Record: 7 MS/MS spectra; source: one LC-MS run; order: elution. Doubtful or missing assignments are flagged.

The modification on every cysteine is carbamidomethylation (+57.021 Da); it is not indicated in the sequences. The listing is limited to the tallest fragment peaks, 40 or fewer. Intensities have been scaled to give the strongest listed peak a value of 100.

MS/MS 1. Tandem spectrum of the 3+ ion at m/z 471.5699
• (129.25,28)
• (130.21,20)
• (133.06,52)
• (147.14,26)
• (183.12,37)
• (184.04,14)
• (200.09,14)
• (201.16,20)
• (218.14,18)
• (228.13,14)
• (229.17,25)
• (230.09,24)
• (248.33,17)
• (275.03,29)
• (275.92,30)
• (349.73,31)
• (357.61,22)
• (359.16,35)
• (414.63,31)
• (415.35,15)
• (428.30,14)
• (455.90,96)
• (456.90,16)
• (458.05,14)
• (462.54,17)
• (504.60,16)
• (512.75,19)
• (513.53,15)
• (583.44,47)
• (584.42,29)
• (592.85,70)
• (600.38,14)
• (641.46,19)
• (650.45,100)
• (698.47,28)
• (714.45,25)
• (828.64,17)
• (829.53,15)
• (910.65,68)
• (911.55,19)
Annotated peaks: 129.25 a1 or y1-H2O; 147.14 y1; 200.09 a2; 228.13 b2; 275.92 y2; 357.61 b6++; 414.63 y6++; 512.75 b8++; 714.45 b6
Peptide matches:
1. (+43.01)-IALEDEYFIEK [0.30]

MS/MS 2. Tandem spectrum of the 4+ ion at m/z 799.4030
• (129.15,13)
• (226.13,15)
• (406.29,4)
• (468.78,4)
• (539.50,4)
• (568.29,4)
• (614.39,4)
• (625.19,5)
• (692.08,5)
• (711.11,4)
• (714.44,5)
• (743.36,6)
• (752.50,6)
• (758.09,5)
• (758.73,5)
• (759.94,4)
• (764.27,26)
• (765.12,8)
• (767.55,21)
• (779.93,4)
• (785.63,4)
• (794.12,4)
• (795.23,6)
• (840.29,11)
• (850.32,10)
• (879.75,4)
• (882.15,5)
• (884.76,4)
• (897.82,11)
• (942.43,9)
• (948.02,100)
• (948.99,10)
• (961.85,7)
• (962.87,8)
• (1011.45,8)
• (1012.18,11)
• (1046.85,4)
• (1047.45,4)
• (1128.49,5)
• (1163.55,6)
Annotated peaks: 129.15 b2; 226.13 b3; 406.29 y7++; 714.44 y6; 840.29 y15++; 850.32 b9-H2O; 897.82 y16++; 1163.55 y21++
Peptide matches:
1. GAPKPVASCAYAVKDCRPGPNGEPPEVLTR as its M+1 isotope [0.50]
2. GAPKPVASCAYAVKDCRPGPN(+0.98)GEPPEVLTR [0.35]
A deamidated peptide is hard to tell from a heavier isotope of the unmodified one.

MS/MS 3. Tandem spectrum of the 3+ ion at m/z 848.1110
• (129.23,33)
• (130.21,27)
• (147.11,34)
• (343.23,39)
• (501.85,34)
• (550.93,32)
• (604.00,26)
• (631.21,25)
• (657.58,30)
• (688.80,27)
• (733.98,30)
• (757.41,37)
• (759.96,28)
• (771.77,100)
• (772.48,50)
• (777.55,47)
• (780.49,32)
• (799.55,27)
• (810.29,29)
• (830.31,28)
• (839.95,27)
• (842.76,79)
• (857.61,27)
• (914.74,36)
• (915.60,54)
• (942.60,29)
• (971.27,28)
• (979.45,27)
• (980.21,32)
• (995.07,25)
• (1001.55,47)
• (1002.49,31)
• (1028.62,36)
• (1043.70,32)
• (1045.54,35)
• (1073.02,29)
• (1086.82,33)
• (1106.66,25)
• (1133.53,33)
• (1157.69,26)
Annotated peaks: 129.23 y1-H2O; 147.11 y1; 343.23 y3; 657.58 b12++; 771.77 y15++; 799.55 b23+++; 857.61 y17++; 942.60 y9; 979.45 y19++; 1001.55 b9; 1002.49 b9 isotope; 1028.62 y20++; 1043.70 y10; 1157.69 a11
Peptide matches:
1. VNWSVKN(+0.98)GDPSKGETNTATVLPVK [0.80]
2. VN(+0.98)WSVKNGDPSKGETNTATVLPVK [0.05]
The peaks do not settle the modification site.

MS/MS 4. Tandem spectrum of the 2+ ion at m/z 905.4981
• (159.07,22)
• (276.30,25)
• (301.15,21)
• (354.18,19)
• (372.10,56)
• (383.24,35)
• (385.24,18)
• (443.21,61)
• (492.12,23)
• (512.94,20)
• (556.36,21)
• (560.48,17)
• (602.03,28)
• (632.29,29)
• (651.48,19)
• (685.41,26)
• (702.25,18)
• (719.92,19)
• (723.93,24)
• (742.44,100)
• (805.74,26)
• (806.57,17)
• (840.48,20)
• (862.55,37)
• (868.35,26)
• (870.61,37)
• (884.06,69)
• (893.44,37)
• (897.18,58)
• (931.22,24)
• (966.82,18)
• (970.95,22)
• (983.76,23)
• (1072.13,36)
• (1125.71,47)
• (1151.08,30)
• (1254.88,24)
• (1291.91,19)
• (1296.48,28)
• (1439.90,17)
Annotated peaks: 301.15 b2; 354.18 b3-H2O; 372.10 b3; 443.21 b4; 556.36 b5; 685.41 b6; 719.92 y14++; 742.44 y7; 870.61 y8; 983.76 y9; 1125.71 y11; 1254.88 y12
Peptide matches:
1. (+43.01)-EQAAIEAALKPQGVSVR [0.90]
Calculated monoisotopic mass: 1808.9745 Da; Explained intensity: 37%

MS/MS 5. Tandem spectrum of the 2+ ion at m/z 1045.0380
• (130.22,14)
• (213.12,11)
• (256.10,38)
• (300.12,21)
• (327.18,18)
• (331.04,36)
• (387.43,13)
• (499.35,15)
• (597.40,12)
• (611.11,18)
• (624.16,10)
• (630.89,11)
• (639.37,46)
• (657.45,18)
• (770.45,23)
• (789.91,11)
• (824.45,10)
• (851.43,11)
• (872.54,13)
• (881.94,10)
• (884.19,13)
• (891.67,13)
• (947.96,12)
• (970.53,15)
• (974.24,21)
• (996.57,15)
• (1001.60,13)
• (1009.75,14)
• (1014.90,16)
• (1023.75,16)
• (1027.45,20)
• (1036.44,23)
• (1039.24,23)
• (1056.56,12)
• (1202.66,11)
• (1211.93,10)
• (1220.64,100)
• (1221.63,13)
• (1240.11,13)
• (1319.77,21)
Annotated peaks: 130.22 y1-NH3; 256.10 b2; 327.18 b3; 499.35 b5; 597.40 y5; 611.11 y10++; 639.37 b7-H2O; 657.45 b7; 770.45 b8; 824.45 y15++; 872.54 y7; 881.94 y16++; 974.24 y18++; 1009.75 y8; 1036.44 p-H2O++; 1202.66 y10-H2O; 1220.64 y10; 1221.63 y10 isotope; 1319.77 y11
Peptide matches:
1. (+43.01)-VLADGTGLVPNHQFYLSSK [0.90]
Calculated monoisotopic mass: 2088.0640 Da; Explained intensity: 58%; Protein: Putative aliphatic sulfonates-binding protein (TK0001_2295, A0A2N9ANF3); Position in protein: 210-228; Species: Methylorubrum extorquens

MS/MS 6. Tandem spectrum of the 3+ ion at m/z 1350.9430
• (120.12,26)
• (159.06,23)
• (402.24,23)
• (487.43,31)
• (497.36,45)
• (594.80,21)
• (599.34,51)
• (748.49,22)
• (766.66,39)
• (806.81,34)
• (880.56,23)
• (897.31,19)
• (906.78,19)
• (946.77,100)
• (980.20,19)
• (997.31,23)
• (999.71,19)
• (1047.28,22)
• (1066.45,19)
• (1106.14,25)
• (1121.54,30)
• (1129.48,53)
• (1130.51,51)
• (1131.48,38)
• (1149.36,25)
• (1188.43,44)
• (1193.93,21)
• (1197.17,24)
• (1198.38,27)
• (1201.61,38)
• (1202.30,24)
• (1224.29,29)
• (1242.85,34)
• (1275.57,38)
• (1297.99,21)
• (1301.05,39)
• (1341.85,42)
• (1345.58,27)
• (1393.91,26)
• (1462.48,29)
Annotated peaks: 120.12 Imm-F; 159.06 Imm-W; 594.80 y10++; 946.77 y17++; 997.31 y18++; 1188.43 y10; 1197.17 y21++; 1198.38 b11-H2O or b22-H2O++; 1275.57 y11
Peptide matches:
1. FVTGAYDEEFGVKDVTWLTPTGTEMSPENWNDGNSR as its M+1 isotope [0.60]

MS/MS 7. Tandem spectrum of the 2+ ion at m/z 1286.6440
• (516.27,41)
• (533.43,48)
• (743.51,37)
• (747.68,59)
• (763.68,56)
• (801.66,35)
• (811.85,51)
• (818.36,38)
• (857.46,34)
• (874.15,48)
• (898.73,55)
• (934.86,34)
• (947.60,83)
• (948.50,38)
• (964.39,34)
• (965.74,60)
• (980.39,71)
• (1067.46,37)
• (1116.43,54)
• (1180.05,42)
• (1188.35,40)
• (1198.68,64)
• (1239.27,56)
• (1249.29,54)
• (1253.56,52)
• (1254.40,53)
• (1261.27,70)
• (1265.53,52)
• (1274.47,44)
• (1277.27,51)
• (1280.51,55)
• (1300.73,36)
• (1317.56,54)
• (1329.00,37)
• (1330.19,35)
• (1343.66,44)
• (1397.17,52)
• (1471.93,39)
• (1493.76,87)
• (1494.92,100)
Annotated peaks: 743.51 y7; 747.68 y14++; 947.60 b8-H2O; 948.50 b8-H2O isotope; 965.74 b8; 1277.27 p-H2O++; 1397.17 y13; 1493.76 y14; 1494.92 y14 isotope
Peptide matches:
1. SETFEELEIPPDALEQGGIEIVR as its M+1 isotope [0.25]
2. ATTQGRDANARLQAGLQDTTEQAR [0.25]
Another sequence also explains some of the peaks.

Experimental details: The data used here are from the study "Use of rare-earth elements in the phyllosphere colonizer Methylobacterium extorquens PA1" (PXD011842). Sample origin: Methylorubrum extorquens PA1. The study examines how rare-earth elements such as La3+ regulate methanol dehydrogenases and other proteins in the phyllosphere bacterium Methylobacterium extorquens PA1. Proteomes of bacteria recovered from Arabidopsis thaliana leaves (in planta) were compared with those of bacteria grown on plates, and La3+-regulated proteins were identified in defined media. Recorded for this sample: strain: PA1; material: bacterial cells; setting: in planta (Arabidopsis thaliana phyllosphere). Proteins were subjected to digestion with trypsin. The instrument was Orbitrap Fusion, and the fragmentation method was HCD. Fragment m/z values are accurate only to about 0.5.